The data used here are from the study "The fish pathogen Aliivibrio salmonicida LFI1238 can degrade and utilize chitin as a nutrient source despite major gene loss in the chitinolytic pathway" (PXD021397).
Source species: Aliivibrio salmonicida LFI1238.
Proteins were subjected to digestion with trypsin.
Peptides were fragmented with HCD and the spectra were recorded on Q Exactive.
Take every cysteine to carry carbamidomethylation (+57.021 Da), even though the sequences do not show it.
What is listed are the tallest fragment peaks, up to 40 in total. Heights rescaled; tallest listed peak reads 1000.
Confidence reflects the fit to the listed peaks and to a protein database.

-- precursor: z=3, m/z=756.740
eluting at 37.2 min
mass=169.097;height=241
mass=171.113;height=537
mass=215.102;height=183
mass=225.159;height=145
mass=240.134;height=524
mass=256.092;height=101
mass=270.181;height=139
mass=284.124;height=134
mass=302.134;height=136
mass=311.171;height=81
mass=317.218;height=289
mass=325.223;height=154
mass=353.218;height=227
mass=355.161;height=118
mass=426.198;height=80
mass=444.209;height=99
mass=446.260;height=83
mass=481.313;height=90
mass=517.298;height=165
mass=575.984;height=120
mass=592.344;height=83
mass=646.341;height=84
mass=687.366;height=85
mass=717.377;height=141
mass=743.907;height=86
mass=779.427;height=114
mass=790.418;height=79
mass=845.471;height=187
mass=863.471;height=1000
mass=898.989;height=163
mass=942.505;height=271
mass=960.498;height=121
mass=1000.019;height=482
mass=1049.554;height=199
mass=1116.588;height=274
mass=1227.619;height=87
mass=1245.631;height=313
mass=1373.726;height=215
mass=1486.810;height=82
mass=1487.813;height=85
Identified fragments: 317.218 [y3], 446.260 [y4], 517.298 [y5], 646.341 [y6], 717.377 [y7], 845.471 [y8], 960.498 [y9], 1116.588 [y11], 1245.631 [y12], 1373.726 [y13], 687.366 [y13++], 1486.810 [y14], 743.907 [y14++], 779.427 [y15++], 863.471 [y17++], 898.989 [y18++], 942.505 [y19++], 1000.019 [y20++], 1049.554 [y21++], 171.113 [b2], 270.181 [b3], 1227.619 [y12-H2O], 169.097 [int AP], 215.102 [int VD], 240.134 [int APA], 284.124 [int VDS-H2O], 302.134 [int VDS], 311.171 [int APAA], 353.218 [int PAAL], 444.209 [int DKAE], 481.313 [int PAALK], 1487.813 [y14 iso1]
Candidates, best first:
#1 GLVDSAPAALKEGVDKAEAEGLK: firm
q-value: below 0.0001
Protein match: Large ribosomal subunit protein bL12 (rplL, B6ENR4)
Position in protein: 86-108
Stretches of unproven order: G1-L2, P7-A8, G13-V14, G21-K23